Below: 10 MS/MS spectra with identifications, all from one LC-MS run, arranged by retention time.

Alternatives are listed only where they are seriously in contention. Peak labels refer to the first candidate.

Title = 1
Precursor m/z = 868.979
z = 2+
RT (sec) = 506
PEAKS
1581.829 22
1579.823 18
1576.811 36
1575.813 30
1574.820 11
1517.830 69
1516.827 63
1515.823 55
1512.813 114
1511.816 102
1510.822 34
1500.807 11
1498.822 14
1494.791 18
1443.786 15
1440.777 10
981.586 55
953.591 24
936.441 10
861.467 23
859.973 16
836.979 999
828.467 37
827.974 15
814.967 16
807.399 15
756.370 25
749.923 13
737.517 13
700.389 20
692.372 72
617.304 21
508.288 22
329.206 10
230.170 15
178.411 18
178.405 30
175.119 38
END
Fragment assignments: 836.979 -> parent-CH4SO^2, 692.372 -> y6-CH4SO, 981.586 -> b3, 175.119 -> y1, 756.370 -> y6, 953.591 -> a3, 508.288 -> y4, 859.973 -> parent-H2O^2, 807.399 -> y7-CH4SO, 737.517 -> b1, 936.441 -> y8-CH4SO
Interpretation: (+304.21)-K(+304.21)EDM(+15.99)TYAVR - 90%
Chemical formula: C63[13C]14H127N15[15N]4O23S | Theoretical neutral mass: 1735.9424 Da | Share of listed intensity explained: 61% | Organism: Homo sapiens

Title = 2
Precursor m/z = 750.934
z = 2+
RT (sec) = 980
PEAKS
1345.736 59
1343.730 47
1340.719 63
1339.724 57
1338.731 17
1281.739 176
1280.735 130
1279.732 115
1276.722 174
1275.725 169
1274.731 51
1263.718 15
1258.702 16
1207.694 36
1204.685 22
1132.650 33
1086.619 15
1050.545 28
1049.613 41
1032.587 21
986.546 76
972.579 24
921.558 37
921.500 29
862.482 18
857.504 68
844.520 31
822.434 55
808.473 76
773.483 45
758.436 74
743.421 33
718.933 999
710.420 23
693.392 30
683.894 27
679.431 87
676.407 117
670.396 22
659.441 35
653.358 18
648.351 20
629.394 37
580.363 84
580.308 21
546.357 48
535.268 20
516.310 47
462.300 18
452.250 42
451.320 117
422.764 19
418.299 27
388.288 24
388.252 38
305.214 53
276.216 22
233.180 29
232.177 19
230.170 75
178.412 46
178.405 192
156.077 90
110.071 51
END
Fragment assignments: 718.933 -> parent-CH4SO^2, 451.320 -> y1, 679.431 -> y3, 580.363 -> y2, 986.546 -> b6-CH4SO, 808.473 -> y4, 758.436 -> b4-CH4SO, 857.504 -> b5-CH4SO, 822.434 -> b4, 305.214 -> tag ion, 516.310 -> y6-H2O^2, 452.250 -> b1, 1049.613 -> y6, 921.558 -> y5, 629.394 -> b3-CH4SO, 693.392 -> b3, 921.500 -> b5, 1050.545 -> b6, 580.308 -> b2, 1032.587 -> y6-NH3
Interpretation: (+304.21)-M(+15.99)QLEVEK(+304.21) - 99%
Chemical formula: C53[13C]14H115N11[15N]4O20S | Theoretical neutral mass: 1499.8515 Da | Share of listed intensity explained: 46% | Organism: Homo sapiens

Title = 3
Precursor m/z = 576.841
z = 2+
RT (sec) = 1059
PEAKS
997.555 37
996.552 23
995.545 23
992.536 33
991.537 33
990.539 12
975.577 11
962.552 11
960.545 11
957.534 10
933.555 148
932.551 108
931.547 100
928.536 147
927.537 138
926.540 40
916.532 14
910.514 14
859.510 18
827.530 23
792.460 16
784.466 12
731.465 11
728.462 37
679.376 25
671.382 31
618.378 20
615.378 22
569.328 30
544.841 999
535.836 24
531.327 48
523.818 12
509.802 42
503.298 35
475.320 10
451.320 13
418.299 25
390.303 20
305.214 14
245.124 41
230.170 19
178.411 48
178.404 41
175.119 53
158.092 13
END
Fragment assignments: 544.841 -> parent-CH4SO^2, 175.119 -> y1, 531.327 -> y5, 245.124 -> y2-NH3, 728.462 -> b5-CH4SO, 671.382 -> y7-CH4SO, 418.299 -> b1, 679.376 -> b4, 827.530 -> b6-CH4SO, 615.378 -> b4-CH4SO, 390.303 -> a1, 792.460 -> b5, 305.214 -> tag ion, 158.092 -> y1-NH3, 960.545 -> b7-H2O, 475.320 -> b2
Interpretation: (+304.21)-LGM(+15.99)GLVSR - 90%
Chemical formula: C43[13C]7H90N12[15N]2O14S | Theoretical neutral mass: 1151.6657 Da | Share of listed intensity explained: 53% | Organism: Homo sapiens

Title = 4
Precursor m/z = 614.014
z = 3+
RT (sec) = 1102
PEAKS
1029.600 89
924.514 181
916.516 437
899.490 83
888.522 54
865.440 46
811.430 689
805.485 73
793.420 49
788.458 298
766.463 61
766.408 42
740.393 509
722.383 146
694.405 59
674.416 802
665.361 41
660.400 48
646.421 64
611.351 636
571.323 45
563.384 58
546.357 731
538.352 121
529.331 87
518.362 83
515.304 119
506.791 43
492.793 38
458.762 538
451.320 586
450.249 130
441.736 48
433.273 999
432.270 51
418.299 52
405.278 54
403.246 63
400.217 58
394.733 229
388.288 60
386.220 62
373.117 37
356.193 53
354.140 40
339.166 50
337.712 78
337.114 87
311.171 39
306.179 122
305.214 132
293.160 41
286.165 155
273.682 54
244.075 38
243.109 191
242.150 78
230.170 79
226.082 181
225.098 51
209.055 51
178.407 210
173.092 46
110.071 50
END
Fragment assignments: 433.273 -> b1, 674.416 -> b3, 546.357 -> b2, 811.430 -> y4, 611.351 -> y2, 451.320 -> y1, 740.393 -> y3, 916.516 -> b5, 788.458 -> b4, 243.109 -> internal-QN, 924.514 -> y5, 722.383 -> y3-H2O, 305.214 -> tag ion, 306.179 -> y2^2, 1029.600 -> b6, 529.331 -> b2-NH3, 899.490 -> b5-NH3, 518.362 -> a2, 242.150 -> internal-LQ, 646.421 -> a3, 405.278 -> a1, 888.522 -> a5, 356.193 -> internal-LQN, 793.420 -> y4-H2O
Interpretation: (+304.21)-QLQNQLAEC(+57.02)K(+304.21) - 99%
Chemical formula: C66[13C]14H136N18[15N]4O24S | Theoretical neutral mass: 1839.0170 Da | Share of listed intensity explained: 68% | Organism: Homo sapiens

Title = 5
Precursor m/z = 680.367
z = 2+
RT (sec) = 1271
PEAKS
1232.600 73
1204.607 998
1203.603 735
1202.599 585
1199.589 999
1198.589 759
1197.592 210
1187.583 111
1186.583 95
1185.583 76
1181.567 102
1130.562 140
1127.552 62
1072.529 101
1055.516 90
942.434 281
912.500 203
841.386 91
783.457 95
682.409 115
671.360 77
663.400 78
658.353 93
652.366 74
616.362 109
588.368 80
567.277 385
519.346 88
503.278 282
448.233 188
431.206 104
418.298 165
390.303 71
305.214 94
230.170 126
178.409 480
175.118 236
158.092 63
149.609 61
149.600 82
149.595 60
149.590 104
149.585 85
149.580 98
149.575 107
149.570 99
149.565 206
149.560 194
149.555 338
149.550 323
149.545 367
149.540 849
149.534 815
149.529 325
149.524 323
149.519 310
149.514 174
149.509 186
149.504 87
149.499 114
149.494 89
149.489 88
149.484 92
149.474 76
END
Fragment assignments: 942.434 -> y7, 175.118 -> y1, 912.500 -> b5, 448.233 -> y3, 418.298 -> b1, 682.409 -> b3, 431.206 -> y3-NH3, 1072.529 -> b6, 783.457 -> b4, 305.214 -> tag ion, 841.386 -> y6, 519.346 -> b2, 671.360 -> parent-H2O^2, 390.303 -> a1, 158.092 -> y1-NH3
Interpretation: (+304.21)-LTYTEC(+57.02)LR - 90%
Chemical formula: C53[13C]7H99N13[15N]2O18S | Theoretical neutral mass: 1358.7189 Da | Share of listed intensity explained: 14% | Organism: Homo sapiens

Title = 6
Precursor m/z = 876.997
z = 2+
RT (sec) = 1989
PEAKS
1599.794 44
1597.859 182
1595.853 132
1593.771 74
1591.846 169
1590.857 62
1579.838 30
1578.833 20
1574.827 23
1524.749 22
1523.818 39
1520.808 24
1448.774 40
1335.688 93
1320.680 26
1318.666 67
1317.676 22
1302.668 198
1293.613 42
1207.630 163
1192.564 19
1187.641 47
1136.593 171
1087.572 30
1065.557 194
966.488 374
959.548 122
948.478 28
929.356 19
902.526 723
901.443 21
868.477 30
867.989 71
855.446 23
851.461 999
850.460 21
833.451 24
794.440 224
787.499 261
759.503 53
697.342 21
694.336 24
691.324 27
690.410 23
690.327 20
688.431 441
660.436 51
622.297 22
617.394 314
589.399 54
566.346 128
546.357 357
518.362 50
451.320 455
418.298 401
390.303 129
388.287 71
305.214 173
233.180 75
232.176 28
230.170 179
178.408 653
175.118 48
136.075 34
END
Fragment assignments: 851.461 -> y5, 902.526 -> b6, 451.320 -> y1, 688.431 -> b4, 418.298 -> b1, 966.488 -> y6, 546.357 -> b2, 617.394 -> b3, 787.499 -> b5, 794.440 -> y4, 1302.668 -> b10, 1065.557 -> y7, 305.214 -> tag ion, 1136.593 -> y8, 1207.630 -> y9, 390.303 -> a1, 566.346 -> y2, 959.548 -> b7, 1335.688 -> y10, 867.989 -> parent-H2O^2, 1318.666 -> y10-NH3, 589.399 -> a3, 759.503 -> a5, 660.436 -> a4, 518.362 -> a2, 1187.641 -> b9, 868.477 -> parent-NH3^2, 948.478 -> y6-H2O, 833.451 -> y5-H2O, 1317.676 -> y10-H2O
Interpretation: (+304.21)-LQAAVDGPMDK(+304.21) - 99%
Chemical formula: C64[13C]14H131N15[15N]4O23S | Theoretical neutral mass: 1751.9737 Da | Share of listed intensity explained: 74% | Organism: Homo sapiens
Likely co-fragmented peptide: (+304.21)-GVTQYYAYVTER (2+), giving 175.118 -> y1, 690.410 -> b4, 901.443 -> y7, 1087.572 -> b7, 1192.564 -> y9, 1293.613 -> y10

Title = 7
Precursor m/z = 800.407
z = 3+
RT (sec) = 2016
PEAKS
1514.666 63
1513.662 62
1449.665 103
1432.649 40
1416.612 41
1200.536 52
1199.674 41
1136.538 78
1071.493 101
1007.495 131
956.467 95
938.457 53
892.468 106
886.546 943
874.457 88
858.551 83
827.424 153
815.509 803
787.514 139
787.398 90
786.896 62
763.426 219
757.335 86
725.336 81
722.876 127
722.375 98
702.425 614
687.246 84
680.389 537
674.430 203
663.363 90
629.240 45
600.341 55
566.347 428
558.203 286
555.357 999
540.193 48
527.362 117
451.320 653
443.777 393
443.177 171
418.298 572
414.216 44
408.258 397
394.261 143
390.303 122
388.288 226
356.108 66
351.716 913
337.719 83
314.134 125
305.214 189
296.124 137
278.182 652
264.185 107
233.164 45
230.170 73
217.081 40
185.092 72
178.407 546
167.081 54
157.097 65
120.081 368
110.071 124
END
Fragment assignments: 555.357 -> b2, 886.546 -> b5, 351.716 -> b3^2, 815.509 -> b4, 451.320 -> y1, 278.182 -> b2^2, 702.425 -> b3, 418.298 -> b1, 680.389 -> y3, 566.347 -> y2, 408.258 -> b4^2, 443.777 -> b5^2, 120.081 -> imm. F, 558.203 -> internal-PSEED, 763.426 -> y4-CH4SO, 674.430 -> a3, 305.214 -> tag ion, 443.177 -> internal-PSEE, 827.424 -> y4, 787.514 -> a4, 296.124 -> internal-PSE-H2O, 1007.495 -> y6-CH4SO, 722.876 -> b10^2 isotope, 314.134 -> internal-PSE, 110.071 -> imm. H, 390.303 -> a1, 527.362 -> a2, 892.468 -> y5-CH4SO, 1449.665 -> y10-CH4SO, 1071.493 -> y6, 722.375 -> b10^2, 956.467 -> y5, 663.363 -> y3-NH3, 787.398 -> b11^2 isotope, 757.335 -> y10^2, 687.246 -> internal-PSEEDE, 858.551 -> a5, 725.336 -> y10-CH4SO^2, 1136.538 -> y7-CH4SO, 185.092 -> internal-PS, 157.097 -> internal-PS-CO, 1514.666 -> y10 isotope, 786.896 -> b11^2, 1513.662 -> y10, 600.341 -> b8^2, 167.081 -> internal-PS-H2O, 938.457 -> y5-H2O, 1200.536 -> y7, 414.216 -> y4^2, 1416.612 -> y9, 1199.674 -> b8, 217.081 -> internal-SE
Interpretation: (+304.21)-LHFLAPSEEDEM(+15.99)NDK(+304.21) - 99%
Chemical formula: C92[13C]14H165N21[15N]4O35S | Theoretical neutral mass: 2398.1972 Da | Share of listed intensity explained: 89% | Organism: Homo sapiens

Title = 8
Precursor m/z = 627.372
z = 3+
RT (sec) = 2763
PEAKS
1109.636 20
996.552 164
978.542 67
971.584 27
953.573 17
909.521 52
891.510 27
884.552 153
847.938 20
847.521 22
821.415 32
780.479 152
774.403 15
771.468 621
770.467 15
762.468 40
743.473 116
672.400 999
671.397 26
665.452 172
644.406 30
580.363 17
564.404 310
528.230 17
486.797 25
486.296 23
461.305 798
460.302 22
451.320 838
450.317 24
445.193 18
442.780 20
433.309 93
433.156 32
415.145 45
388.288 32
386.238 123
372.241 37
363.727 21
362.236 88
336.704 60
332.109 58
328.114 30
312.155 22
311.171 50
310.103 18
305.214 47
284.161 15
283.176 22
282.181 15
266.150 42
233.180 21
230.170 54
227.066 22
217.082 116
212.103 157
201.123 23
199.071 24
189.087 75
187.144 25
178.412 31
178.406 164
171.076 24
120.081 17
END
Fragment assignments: 672.400 -> b4, 451.320 -> y1, 461.305 -> b2, 771.468 -> b5, 564.404 -> y2, 665.452 -> y3, 996.552 -> y6, 212.103 -> internal-PN, 884.552 -> b6, 780.479 -> y4, 743.473 -> a5, 217.082 -> internal-SE, 433.309 -> a2, 362.236 -> b1, 189.087 -> internal-SE-CO, 978.542 -> y6-H2O, 332.109 -> internal-SED, 909.521 -> y5, 311.171 -> internal-VPN, 305.214 -> tag ion, 762.468 -> y4-H2O, 433.156 -> internal-SEDT, 644.406 -> a4, 891.510 -> y5-H2O, 971.584 -> b7, 199.071 -> internal-SE-H2O, 201.123 -> internal-IS, 1109.636 -> y7, 445.193 -> internal-ISED, 953.573 -> b7-H2O
Interpretation: (+304.21)-GVPNVISEDTLK(+304.21) - 99%
Chemical formula: C71[13C]14H144N16[15N]4O26 | Theoretical neutral mass: 1879.0912 Da | Share of listed intensity explained: 83% | Organism: Homo sapiens

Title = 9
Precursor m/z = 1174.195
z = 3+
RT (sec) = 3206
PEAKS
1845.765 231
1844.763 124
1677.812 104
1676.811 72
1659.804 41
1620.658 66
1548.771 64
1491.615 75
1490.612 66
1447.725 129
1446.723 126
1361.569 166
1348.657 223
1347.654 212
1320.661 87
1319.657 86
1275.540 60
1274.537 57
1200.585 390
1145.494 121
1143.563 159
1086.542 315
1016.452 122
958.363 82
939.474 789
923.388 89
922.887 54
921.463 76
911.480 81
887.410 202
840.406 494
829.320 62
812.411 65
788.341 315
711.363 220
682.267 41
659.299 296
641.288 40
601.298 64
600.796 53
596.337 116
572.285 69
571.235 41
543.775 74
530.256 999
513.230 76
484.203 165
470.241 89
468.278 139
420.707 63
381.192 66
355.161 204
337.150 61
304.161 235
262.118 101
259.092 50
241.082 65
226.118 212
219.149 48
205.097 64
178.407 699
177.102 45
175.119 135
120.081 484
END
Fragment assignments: 530.256 -> y4, 939.474 -> b5, 840.406 -> b4, 120.081 -> imm. F, 1200.585 -> b8, 788.341 -> y6, 1086.542 -> b6, 659.299 -> y5, 304.161 -> y2, 1845.765 -> y15 isotope, 1348.657 -> b9 isotope, 711.363 -> b3, 226.118 -> internal-PQ, 1347.654 -> b9, 355.161 -> internal-EPQ, 887.410 -> y7, 1361.569 -> y11, 484.203 -> internal-EPQE, 1143.563 -> b7, 468.278 -> b1, 175.119 -> y1, 1447.725 -> b10 isotope, 1446.723 -> b10, 1844.763 -> y15, 1016.452 -> y8, 1145.494 -> y9, 596.337 -> b2, 1677.812 -> b12 isotope, 262.118 -> internal-FGG, 923.388 -> y15^2 isotope, 1320.661 -> a9 isotope, 1319.657 -> a9, 911.480 -> a5, 513.230 -> y4-NH3, 921.463 -> b5-H2O, 1491.615 -> y12 isotope, 1676.811 -> b12, 1490.612 -> y12, 812.411 -> a4, 241.082 -> internal-EE-H2O, 205.097 -> internal-FG, 337.150 -> internal-EPQ-H2O, 1275.540 -> y10 isotope, 1274.537 -> y10, 922.887 -> y15^2, 259.092 -> internal-EE, 177.102 -> internal-FG-CO, 571.235 -> internal-PQEES, 641.288 -> y5-H2O
Interpretation: (+304.21)-YQDEVFGGFVTEPQEESEEEVEEPEER - 99%
Chemical formula: C146[13C]7H223N33[15N]2O60 | Theoretical neutral mass: 3519.5650 Da | Share of listed intensity explained: 85% | Organism: Homo sapiens

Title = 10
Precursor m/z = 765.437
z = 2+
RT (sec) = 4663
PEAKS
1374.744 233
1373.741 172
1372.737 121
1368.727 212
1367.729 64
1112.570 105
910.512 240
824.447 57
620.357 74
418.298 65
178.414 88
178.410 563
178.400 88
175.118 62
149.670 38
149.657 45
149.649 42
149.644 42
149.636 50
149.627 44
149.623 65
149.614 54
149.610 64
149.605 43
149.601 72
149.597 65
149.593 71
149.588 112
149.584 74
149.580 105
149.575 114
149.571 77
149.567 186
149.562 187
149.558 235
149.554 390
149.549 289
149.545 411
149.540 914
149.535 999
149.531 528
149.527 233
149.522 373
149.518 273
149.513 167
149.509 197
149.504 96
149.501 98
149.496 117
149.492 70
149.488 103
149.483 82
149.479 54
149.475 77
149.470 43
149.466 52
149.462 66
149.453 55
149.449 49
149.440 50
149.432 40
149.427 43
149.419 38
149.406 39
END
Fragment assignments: 910.512 -> y8, 1112.570 -> y10, 620.357 -> b3, 418.298 -> b1, 175.118 -> y1, 824.447 -> b5
Interpretation: (+304.21)-ISDFGLATVFR - 90%
Chemical formula: C65[13C]7H113N15[15N]2O19 | Theoretical neutral mass: 1528.8574 Da | Share of listed intensity explained: 6% | Organism: Homo sapiens

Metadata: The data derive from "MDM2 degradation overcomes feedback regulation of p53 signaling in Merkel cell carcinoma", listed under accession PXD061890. Taxonomy: Homo sapiens. Digestion was done with trypsin. Acquisition details: instrument Orbitrap Fusion Lumos, fragmentation HCD.